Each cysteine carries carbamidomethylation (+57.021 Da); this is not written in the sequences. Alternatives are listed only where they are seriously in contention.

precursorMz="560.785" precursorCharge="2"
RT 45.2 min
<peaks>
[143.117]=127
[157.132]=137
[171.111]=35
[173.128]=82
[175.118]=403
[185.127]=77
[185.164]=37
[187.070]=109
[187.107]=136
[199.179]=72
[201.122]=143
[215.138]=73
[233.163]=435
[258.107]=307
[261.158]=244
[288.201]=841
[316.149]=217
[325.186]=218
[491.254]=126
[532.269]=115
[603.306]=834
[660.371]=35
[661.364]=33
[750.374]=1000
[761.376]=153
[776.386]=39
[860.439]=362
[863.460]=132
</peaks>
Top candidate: EGALFAEN(deam)IR [99%]
Modifications: deamidation on N8; Theoretical neutral mass: 1119.5560 Da; Explained intensity: 71%
Peak identities:
<peaks>
[143.117]=127 unknown
[157.132]=137 internal AL-CO
[171.111]=35 unknown
[173.128]=82 unknown
[175.118]=403 y(1)
[185.127]=77 internal AL
[185.164]=37 unknown
[187.070]=109 b(2)
[187.107]=136 unknown
[199.179]=72 unknown
[201.122]=143 unknown
[215.138]=73 unknown
[233.163]=435 internal LF-CO
[258.107]=307 b(3)
[261.158]=244 internal LF
[288.201]=841 y(2)
[316.149]=217 unknown
[325.186]=218 unknown
[491.254]=126 unknown
[532.269]=115 y(4)
[603.306]=834 y(5)
[660.371]=35 unknown
[661.364]=33 unknown
[750.374]=1000 y(6)
[761.376]=153 unknown
[776.386]=39 unknown
[860.439]=362 unknown
[863.460]=132 y(7)
</peaks>

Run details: Conditions of this sample: organism: Homo sapiens; material: dental calculus (ancient). Protein digestion was performed with trypsin. The mass spectrometer was Q Exactive HF.